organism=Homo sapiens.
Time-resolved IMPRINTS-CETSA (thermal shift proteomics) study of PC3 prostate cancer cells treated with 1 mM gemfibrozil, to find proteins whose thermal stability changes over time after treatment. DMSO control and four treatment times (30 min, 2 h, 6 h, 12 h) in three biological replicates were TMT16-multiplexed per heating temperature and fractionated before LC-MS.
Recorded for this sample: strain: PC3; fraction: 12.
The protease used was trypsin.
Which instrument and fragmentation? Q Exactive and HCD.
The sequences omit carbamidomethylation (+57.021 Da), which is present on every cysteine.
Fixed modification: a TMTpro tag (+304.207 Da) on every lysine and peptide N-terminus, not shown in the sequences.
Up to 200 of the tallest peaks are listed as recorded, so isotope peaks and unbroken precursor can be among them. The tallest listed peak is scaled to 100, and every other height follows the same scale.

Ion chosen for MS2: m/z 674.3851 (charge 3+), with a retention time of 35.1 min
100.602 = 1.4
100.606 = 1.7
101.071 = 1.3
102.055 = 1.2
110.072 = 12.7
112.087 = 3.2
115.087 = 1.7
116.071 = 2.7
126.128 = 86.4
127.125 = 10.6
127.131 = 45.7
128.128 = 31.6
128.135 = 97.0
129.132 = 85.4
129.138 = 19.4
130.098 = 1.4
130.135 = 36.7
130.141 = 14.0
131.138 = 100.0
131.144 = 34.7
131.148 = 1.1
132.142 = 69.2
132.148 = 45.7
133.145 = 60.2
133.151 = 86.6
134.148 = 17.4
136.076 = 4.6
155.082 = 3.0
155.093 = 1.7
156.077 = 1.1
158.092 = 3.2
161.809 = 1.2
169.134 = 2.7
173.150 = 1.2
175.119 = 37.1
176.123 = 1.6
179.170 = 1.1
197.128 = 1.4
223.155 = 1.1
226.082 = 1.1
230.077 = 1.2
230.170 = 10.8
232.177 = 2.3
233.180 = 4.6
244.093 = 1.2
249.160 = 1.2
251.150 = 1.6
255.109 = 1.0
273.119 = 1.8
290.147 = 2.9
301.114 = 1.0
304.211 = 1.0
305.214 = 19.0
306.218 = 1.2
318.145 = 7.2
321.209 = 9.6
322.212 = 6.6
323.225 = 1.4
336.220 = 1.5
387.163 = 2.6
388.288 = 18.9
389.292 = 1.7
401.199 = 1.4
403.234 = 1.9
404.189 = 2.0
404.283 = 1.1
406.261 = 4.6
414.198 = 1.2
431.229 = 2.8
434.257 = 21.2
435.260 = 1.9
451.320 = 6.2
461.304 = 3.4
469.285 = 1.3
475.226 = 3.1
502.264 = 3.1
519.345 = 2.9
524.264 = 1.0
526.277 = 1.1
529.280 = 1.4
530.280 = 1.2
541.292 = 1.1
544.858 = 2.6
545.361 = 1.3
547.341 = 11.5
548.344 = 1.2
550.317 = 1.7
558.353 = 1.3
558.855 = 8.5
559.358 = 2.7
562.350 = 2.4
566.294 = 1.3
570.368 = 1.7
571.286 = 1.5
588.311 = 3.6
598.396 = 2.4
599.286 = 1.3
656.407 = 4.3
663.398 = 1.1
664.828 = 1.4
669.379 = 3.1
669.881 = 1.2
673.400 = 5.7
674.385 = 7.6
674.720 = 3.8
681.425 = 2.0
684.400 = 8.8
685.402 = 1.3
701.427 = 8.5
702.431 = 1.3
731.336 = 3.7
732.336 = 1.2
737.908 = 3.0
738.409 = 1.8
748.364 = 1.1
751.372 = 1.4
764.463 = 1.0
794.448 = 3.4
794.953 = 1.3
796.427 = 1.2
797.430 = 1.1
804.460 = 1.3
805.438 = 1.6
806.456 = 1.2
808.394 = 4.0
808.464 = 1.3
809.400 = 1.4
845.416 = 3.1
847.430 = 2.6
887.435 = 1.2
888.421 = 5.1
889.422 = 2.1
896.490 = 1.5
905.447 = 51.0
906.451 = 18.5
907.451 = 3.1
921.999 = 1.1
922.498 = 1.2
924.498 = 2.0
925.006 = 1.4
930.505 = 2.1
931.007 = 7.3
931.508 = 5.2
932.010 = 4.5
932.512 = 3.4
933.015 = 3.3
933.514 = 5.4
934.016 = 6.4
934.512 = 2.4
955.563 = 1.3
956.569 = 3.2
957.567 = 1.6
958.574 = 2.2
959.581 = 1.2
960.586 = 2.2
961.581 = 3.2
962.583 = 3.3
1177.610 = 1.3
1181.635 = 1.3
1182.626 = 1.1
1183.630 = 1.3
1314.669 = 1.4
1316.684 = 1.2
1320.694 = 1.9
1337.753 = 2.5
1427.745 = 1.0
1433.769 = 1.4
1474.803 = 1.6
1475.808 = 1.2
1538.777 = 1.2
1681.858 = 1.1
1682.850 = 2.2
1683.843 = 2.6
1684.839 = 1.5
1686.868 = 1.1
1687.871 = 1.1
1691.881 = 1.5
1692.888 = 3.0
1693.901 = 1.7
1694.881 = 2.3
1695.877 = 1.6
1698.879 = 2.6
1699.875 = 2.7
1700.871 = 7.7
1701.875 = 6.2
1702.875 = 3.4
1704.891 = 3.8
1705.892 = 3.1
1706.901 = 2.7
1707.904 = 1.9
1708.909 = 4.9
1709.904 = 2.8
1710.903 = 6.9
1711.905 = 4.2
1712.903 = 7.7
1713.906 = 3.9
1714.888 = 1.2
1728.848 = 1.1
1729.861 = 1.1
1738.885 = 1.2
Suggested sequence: EIHKPGYLANDR
Probability correct: 0.99
Runners-up: -
Modified residues: only the fixed ones
Formula: C78[13C]14H147N21[15N]4O25
Protein: Radixin (RDX, P35241)
Stretches of unproven order: none
Peaks accounted for: reporter ion (131.138) | reporter ion (128.135) | reporter ion (133.151) | reporter ion (126.128) | reporter ion (129.132) | reporter ion (132.142) | reporter ion (133.145) | y(8) (905.447) | reporter ion (127.131) | reporter ion (132.148) | y(1) (175.119) | reporter ion (130.135) | reporter ion (131.144) | reporter ion (128.128) | b(1) (434.257) | reporter ion (129.138) | intact tag (305.214) | y(8) 13C (906.451) | reporter ion (134.148) | reporter ion (130.141) | immonium H (110.072) | b(2) (547.341) | reporter ion (127.125) | b(3) (684.400) | b(4) 2+ (558.855) | prec 3+ (674.385) | int(PGY) (318.145) | y(8)-NH3 (888.421) | immonium Y (136.076) | a(1) (406.261) | a(3) (656.407) | y(7) (808.394) | prec 3+ 13C (674.720) | y(5) (588.311) | y(11) 2+ (794.448) | immonium R-NH3 (112.087) | y(1)-NH3 (158.092) | y(9) 2+ (669.379) | y(4) (475.226) | int(PGYLA) (502.264) | y(8) 13C2 (907.451) | y(10) 2+ (737.908) | int(PG) (155.082) | a(2) (519.345) | y(2) (290.147) | int(PGYL) (431.229) | b(4) 2+ 13C (559.358) | y(3)-NH3 (387.163) | y(9) (1337.753) | y(8)-NH3 13C (889.422) | y(3) (404.189) | b(1) 13C (435.260) | y(2)-NH3 (273.119) | y(10) 2+ 13C (738.409) | int(HK) (570.368) | y(1) 13C (176.123) | int(IH) (251.150) | y(10) (1474.803) | y(5)-NH3 (571.286) | y(6) (751.372) | y(7) 13C (809.400) | b(3) 13C (685.402) | y(11) 2+ 13C (794.953) | int(ND) (230.077) | b(2) 13C (548.344) | y(8)-H2O (887.435) | immonium E (102.055) | int(LAND) (414.198) | intact tag 13C (306.218) | y(9) 2+ 13C (669.881) | y(10) 13C (1475.808) | int(IH-CO) (223.155) | reporter ion (131.148) | int(AND) (301.114)